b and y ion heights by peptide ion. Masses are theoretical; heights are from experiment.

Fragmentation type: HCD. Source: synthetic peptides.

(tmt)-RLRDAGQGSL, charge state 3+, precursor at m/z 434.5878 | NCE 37
132.102	999	y1
193.639	30	b1++
219.134	400	y2
328.232	240	b3++
385.745	350	b4++
421.264	100	b5++
449.775	649	b6++
513.804	549	b7++
542.315	579	b8++
585.831	90	b9++

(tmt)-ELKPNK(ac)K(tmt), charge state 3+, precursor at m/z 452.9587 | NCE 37
273.694	80	y2++
330.716	80	y3++
376.276	999	y1
379.242	390	y4++
546.381	490	y2
600.392	330	b3
660.424	370	y3
757.477	250	y4

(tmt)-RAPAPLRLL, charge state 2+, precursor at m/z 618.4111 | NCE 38
132.102	30	y1
245.186	80	y2
313.203	40	b4++
361.729	100	b5++
386.271	599	b1
401.287	60	y3
418.271	90	b6++
457.308	140	b2
496.322	999	b7++
552.864	220	b8++
611.424	90	y5
625.398	150	b4
779.514	490	y7
835.535	80	b6
850.551	659	y8

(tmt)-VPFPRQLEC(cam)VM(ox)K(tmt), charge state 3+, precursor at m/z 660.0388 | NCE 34
311.693	10	y3++
329.239	999	b1
376.276	130	y1
391.709	10	y4++
413.760	110	b5++
426.291	10	b2
477.790	30	b6++
523.311	50	y2
534.332	20	b7++
573.360	180	b3
598.853	140	b8++
622.380	30	y3
678.868	50	b9++
703.378	30	y9++
782.410	50	y4
825.439	480	y11++

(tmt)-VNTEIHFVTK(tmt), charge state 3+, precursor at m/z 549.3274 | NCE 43
329.239	160	b1
376.276	310	y1
430.763	40	y5++
443.282	160	b2
462.261	120	b6++
477.323	559	y2
535.795	10	b7++
544.329	240	b3
576.392	430	y3
673.372	999	b4
723.460	300	y4
786.456	410	b5
860.519	30	y5
923.515	20	b6

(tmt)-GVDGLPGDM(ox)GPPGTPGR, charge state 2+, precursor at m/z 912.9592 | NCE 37
175.119	90	y1
232.140	10	y2
287.192	180	b1
329.193	310	y3
386.260	180	b2
430.241	30	y4
487.262	30	y5
501.287	999	b3
558.308	410	b4
577.767	20	y12++
584.315	40	y6
671.393	639	b5
681.368	120	y7
738.389	140	y8
768.445	20	b6
825.467	30	b7
885.425	90	y9
940.494	300	b8
1144.551	30	b10
1154.526	60	y12
1324.631	30	y14

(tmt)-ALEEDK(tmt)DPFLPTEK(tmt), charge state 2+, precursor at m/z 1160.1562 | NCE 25
301.207	20	b1
376.276	150	y1
414.291	20	b2
505.318	30	y2
543.334	40	b3
606.366	20	y3
630.348	40	b7++
672.377	40	b4
703.419	490	y4
766.958	280	y9++
787.404	210	b5
808.950	60	b10++
816.503	80	y5
824.472	60	y10++
888.993	40	y11++
908.001	10	b12++
953.514	20	y12++
963.571	10	y6
972.522	50	b13++
1010.056	30	y13++
1060.624	989	y7
1144.661	60	b6
1175.651	60	y8
1259.688	999	b7
1532.909	90	y9
1616.894	200	b10

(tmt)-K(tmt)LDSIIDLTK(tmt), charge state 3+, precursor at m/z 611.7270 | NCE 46
294.218	80	b1++
350.760	40	b2++
376.276	210	y1
408.273	999	b3++
451.789	320	b4++
477.323	210	y2
508.331	80	b5++
564.873	30	b6++
587.428	80	b1
590.407	180	y3
622.387	190	b7++
705.434	130	y4
815.539	150	b3
818.518	50	y5
902.571	80	b4
1015.655	20	b5
1018.635	20	y7
1243.766	30	b7

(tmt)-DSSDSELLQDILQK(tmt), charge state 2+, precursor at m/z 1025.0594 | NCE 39
345.197	490	b1
376.276	699	y1
432.229	190	b2
504.334	599	y2
519.261	130	b3
617.418	579	y3
634.288	999	b4
721.320	190	b5
730.502	549	y4
845.529	240	y5
850.363	869	b6
963.447	679	b7
973.588	230	y6
1076.531	340	b8
1086.672	190	y7
1199.756	110	y8
1204.589	170	b9
1319.616	639	b10
1415.831	150	y10
1432.700	160	b11
1545.785	70	b12
1673.843	30	b13
1704.922	30	y13

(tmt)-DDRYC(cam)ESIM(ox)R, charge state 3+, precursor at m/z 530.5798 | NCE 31
175.119	555	y1
308.666	296	b3++
345.197	962	b1
460.224	370	b2
470.213	37	b5++
522.270	333	y4
534.734	296	b6++
565.758	296	y8++
578.251	555	b7++
623.271	999	y9++
634.793	851	b8++
651.313	148	y5
708.310	481	b9++
811.344	111	y6
974.407	37	y7

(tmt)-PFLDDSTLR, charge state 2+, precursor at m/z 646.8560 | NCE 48
175.119	999	y1
288.203	130	y2
327.223	40	b1
389.251	70	y3
474.291	390	b2
476.283	699	y4
587.375	160	b3
591.310	320	y5
702.402	180	b4
706.337	30	y6
817.429	270	b5
819.421	20	y7
904.461	60	b6
966.489	20	y8

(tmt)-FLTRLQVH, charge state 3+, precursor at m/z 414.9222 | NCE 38
156.077	999	y1
255.145	70	y2
374.239	370	b4++
377.239	260	b1
430.781	80	b5++
433.764	10	y7++
490.323	170	b2
494.811	490	b6++
496.288	20	y4
544.345	30	b7++
591.370	60	b3
753.437	20	y6
860.556	20	b5
866.521	30	y7
988.614	30	b6

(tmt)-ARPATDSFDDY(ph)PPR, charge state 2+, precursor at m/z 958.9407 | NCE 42
175.119	460	y1
272.172	190	y2
301.207	260	b1
369.224	509	y3
457.308	300	b2
538.290	20	b8++
595.804	140	b9++
612.254	999	y4
625.398	20	b4
653.317	400	b10++
726.446	50	b5
727.281	260	y5
774.832	30	b11++
841.473	420	b6
842.308	20	y6
989.376	20	y7
1075.573	30	b8
1076.408	140	y8
1190.600	170	b9
1305.627	370	b10
1460.573	30	y12